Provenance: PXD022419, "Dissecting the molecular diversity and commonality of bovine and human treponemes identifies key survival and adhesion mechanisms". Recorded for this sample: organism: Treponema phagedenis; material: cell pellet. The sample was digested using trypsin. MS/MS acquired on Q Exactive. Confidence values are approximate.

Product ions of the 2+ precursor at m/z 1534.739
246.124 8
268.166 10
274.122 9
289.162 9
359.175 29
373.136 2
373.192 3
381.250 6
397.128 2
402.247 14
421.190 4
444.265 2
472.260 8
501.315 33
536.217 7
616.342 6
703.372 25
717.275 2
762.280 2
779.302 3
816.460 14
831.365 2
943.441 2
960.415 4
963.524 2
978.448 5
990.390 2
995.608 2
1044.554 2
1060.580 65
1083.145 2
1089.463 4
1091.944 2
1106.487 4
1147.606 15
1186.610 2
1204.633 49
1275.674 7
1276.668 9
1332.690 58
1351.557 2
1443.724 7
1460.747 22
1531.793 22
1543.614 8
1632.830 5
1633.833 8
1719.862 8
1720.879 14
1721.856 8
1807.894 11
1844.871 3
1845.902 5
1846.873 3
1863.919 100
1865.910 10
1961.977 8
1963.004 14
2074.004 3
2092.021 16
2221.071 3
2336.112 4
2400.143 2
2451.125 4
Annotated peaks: 289.162 is y2 +NR, 402.247 is y3 +L, 501.315 is y4 +V, 616.342 is y5 +D, 703.372 is y6 +S, 816.460 is y7 +L, 963.524 is y8 +F, 1060.580 is y9 +P, 1147.606 is y10 +S, 1204.633 is y11 +G, 1275.674 is y12 +A, 1332.690 is y13 +G, 1460.747 is y14 +Q, 1531.793 is y15 +A, 1632.830 is y16 +T, 1719.862 is y17 +S, 1863.919 is y19 +GS, 1963.004 is y20 +V, 2092.021 is y21 +E, 2221.071 is y22 +E, 359.175 is b3 +VVC[Carbamidomethyl], 472.260 is b4 +I, 1106.487 is b9, 1186.610 is y11-H2O, 1443.724 is y14-NH3, 1845.902 is y19-H2O, 1846.873 is y19-NH3, 2074.004 is y21-H2O, 831.365 is b7-NH3, 960.415 is b8-NH3, 1089.463 is b9-NH3, 444.265 is a4, 274.122 is C[Carbamidomethyl]I internal, 373.136 is NEE internal, 373.192 is VC[Carbamidomethyl]I internal, 421.190 is C[Carbamidomethyl]IF internal, 536.217 is C[Carbamidomethyl]IFD internal, 1276.668 is y12 iso1, 1633.833 is y16 iso1, 1720.879 is y17 iso1
Top candidate: VVC[Carbamidomethyl]IFDNEEVGSSTAQGAGSPFLSDVLNR
Match confidence: 0.99
Other candidates: none found
Calculated mass: 3067.4557 Da | Source protein: M18 family aminopeptidase (apeB, A0A0B7GVI8) | Position in protein: 257-285 | Stretches of unproven order: V1-C3, F5-N7, G11-S12, N28-R29